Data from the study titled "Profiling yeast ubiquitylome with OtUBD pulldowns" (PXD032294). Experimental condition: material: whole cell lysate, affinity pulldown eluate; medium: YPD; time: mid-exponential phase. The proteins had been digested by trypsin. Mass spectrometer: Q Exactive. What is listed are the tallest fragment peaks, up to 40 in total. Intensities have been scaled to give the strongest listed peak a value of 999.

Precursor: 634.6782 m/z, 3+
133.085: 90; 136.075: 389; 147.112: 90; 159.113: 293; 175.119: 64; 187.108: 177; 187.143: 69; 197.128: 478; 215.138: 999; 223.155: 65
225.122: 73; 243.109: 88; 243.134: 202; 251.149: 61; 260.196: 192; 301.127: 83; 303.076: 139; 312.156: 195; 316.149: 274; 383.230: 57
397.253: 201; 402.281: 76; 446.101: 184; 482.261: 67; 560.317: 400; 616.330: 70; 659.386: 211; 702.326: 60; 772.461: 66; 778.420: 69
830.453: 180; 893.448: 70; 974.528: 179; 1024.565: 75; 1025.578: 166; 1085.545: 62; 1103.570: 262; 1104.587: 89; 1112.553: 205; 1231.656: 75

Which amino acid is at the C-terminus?
Lysine, i.e. K.

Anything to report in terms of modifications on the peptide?
No, none to report.

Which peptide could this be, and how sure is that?
EISVELKESDLVYHIK [very strong, 99%]

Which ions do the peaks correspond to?
147.11 (y1); 260.20 (y2); 397.25 (y3); 560.32 (y4); 659.39 (y5); 772.46 (y6); 974.53 (y8); 1103.57 (y9); 1231.66 (y10); 616.33 (y10²⁺); 830.45 (y14²⁺); 243.13 (b2); 1085.55 (y9-H2O); 778.42 (y13-NH3²⁺); 225.12 (b2-H2O); 312.16 (b3-H2O); 1112.55 (b10-H2O); 215.14 (a2); 159.11 (SV-CO internal); 187.11 (SV internal); 223.16 (HI-CO internal); 251.15 (HI internal); 301.13 (YH internal); 316.15 (SVE internal); 136.08 (Y immonium)